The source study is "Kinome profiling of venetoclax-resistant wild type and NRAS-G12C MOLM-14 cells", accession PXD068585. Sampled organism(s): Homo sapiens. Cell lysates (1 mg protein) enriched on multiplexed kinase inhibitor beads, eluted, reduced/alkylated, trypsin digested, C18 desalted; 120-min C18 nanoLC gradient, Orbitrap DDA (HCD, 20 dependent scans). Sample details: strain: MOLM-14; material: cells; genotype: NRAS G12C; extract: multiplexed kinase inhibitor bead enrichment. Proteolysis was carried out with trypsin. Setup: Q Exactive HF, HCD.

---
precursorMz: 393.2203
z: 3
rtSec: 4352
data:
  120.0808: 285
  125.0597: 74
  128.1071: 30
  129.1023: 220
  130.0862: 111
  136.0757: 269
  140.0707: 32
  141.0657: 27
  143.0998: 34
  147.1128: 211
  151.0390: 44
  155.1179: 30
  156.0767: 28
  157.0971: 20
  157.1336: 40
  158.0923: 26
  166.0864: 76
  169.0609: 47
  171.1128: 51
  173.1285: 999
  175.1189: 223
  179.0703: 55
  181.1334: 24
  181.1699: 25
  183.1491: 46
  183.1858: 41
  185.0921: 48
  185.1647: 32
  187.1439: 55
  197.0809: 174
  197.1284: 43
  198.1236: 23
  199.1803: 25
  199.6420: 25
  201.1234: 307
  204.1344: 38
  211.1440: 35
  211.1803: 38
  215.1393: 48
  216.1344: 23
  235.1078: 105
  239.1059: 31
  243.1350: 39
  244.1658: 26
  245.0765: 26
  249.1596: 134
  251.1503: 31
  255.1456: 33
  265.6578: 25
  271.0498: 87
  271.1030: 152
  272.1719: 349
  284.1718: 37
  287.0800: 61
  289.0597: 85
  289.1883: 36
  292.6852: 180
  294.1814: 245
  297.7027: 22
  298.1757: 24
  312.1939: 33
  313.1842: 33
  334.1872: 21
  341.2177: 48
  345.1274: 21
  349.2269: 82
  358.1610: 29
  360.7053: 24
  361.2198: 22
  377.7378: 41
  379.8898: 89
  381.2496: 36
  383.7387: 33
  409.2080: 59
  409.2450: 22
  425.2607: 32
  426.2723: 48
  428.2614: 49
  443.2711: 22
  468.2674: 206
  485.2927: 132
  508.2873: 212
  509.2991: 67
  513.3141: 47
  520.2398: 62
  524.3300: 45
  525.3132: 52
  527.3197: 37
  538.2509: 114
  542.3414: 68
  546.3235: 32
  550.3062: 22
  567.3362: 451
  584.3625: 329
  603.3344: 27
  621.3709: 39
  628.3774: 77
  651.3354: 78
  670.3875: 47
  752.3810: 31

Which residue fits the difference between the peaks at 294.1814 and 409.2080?
With a residue mass of 115.0269, aspartate (D) matches the gap of 115.0266.

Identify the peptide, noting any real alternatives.
KSPLTLEDFK
ID confidence: confident, 99%

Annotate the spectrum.
147.1128 → y1
294.1814 → y2
409.2080 → y3
538.2509 → y4
651.3354 → y5
752.3810 → y6
216.1344 → b2
313.1842 → b3
157.0971 → b3++
426.2723 → b4
527.3197 → b5
129.1023 → y1-H2O
130.0862 → y1-NH3
520.2398 → y4-H2O
198.1236 → b2-H2O
409.2450 → b4-NH3
312.1939 → b6-NH3++
120.0808 → Imm-F

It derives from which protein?
Serine/threonine-protein kinase N1 (PKN1, Q16512), residues 607 to 616.

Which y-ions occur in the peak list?
y1, y2, y3, y4, y5 and y6.